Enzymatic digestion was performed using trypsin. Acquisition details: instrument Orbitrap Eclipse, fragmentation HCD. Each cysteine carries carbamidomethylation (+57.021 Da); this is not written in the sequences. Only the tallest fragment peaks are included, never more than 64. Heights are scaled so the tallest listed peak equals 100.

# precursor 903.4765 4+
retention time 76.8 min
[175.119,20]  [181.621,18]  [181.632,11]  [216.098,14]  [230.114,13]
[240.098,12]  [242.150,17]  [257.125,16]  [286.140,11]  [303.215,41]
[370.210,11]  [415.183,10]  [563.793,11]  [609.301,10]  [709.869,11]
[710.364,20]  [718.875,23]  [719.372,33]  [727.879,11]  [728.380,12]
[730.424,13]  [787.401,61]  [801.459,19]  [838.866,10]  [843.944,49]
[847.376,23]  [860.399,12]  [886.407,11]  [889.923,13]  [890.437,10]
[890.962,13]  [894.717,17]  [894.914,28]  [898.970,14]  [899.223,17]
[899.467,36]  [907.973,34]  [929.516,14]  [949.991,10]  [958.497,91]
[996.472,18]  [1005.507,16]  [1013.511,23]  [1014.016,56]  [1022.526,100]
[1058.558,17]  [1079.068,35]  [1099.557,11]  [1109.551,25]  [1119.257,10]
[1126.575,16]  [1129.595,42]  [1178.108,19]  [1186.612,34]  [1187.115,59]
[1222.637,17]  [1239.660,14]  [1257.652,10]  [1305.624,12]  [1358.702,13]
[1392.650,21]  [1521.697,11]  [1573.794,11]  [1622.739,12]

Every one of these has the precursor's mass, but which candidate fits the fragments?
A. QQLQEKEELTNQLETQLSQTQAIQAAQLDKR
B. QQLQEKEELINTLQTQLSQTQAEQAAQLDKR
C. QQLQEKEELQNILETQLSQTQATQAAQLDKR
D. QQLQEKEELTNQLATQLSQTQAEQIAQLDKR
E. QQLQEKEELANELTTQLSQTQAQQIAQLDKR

QQLQEKEELINTLQTQLSQTQAEQAAQLDKR (B).

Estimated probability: 0.99
Matched peaks:
m/z 175.119: y1
m/z 303.215: y2
m/z 730.424: y6
m/z 801.459: y7
m/z 929.516: y8
m/z 1058.558: y9
m/z 1129.595: y10
m/z 1257.652: y11
m/z 1358.702: y12
m/z 1573.794: y14
m/z 787.401: y14++
m/z 843.944: y15++
m/z 907.973: y16++
m/z 958.497: y17++
m/z 1022.526: y18++
m/z 1079.068: y19++
m/z 1186.612: y21++
m/z 257.125: b2
m/z 370.210: b3
m/z 1126.575: b9
m/z 563.793: b9++
m/z 1239.660: b10
m/z 727.879: b12++
m/z 898.970: b15++
m/z 899.467: y16-NH3++
m/z 949.991: y17-NH3++
m/z 1014.016: y18-NH3++
m/z 1178.108: y21-NH3++
m/z 240.098: b2-NH3
m/z 609.301: b5-H2O
m/z 996.472: b8-NH3
m/z 1109.551: b9-NH3
m/z 1222.637: b10-NH3
m/z 718.875: b12-H2O++
m/z 719.372: b12-NH3++
m/z 899.223: prec-NH3++++
m/z 216.098: int. NT
m/z 230.114: int. QT
m/z 242.150: int. QL
m/z 728.380: b12++ 13C
m/z 1187.115: y21++ 13C